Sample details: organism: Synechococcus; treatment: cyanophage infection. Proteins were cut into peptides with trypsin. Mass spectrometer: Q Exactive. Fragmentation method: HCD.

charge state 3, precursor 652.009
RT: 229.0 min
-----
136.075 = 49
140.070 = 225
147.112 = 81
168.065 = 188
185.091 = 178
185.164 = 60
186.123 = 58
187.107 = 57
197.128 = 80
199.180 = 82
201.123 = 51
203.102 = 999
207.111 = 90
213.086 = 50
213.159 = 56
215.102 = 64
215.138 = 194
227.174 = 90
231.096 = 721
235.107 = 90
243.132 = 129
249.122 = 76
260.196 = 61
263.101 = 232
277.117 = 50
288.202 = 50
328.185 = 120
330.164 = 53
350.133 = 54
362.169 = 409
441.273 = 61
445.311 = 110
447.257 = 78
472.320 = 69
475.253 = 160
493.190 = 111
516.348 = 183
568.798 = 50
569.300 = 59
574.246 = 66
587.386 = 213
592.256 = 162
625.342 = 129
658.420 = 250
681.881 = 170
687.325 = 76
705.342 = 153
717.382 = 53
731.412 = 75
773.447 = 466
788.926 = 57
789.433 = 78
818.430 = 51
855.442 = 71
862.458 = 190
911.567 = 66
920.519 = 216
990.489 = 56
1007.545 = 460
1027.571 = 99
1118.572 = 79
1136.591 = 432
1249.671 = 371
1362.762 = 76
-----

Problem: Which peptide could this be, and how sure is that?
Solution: TEFDVILESFDAAAK[Carbamidomethyl]IK
Posterior probability: 0.85

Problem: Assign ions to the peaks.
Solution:
203.102 a2
231.096 b2
773.447 y7
1007.545 y9
1136.591 y10
362.169 internal-FDV
1249.671 y11
658.420 y6
263.101 internal-FD
920.519 y8
587.386 y5
215.138 internal-LE-CO
862.458 y15(2+)
516.348 y4
681.881 y12(2+)
592.256 b5
475.253 internal-FDVI
705.342 b6
243.132 internal-LE
625.342 y11(2+)
328.185 internal-DVI
493.190 b4
445.311 y3
235.107 internal-SF
207.111 internal-SF-CO
227.174 internal-IL
199.180 internal-IL-CO
147.112 y1
1118.572 y10-H2O
789.433 y14(2+) 13C
1362.762 y12
687.325 b6-H2O
249.122 internal-EF-CO
731.412 y13(2+)
574.246 b5-H2O
215.102 internal-DV
260.196 y2
185.164 internal-VI-CO
569.300 y10(2+) 13C
788.926 y14(2+)
187.107 internal-DV-CO
213.159 internal-VI
350.133 internal-SFD
330.164 internal-LES
818.430 b7
277.117 internal-EF
213.086 b2-H2O
568.798 y10(2+)

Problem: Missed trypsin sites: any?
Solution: The peptide contains none.

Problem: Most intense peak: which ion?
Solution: m/z 203.102 is identified as a2, representing the first 2 residues (TE), charge 1+, minus CO.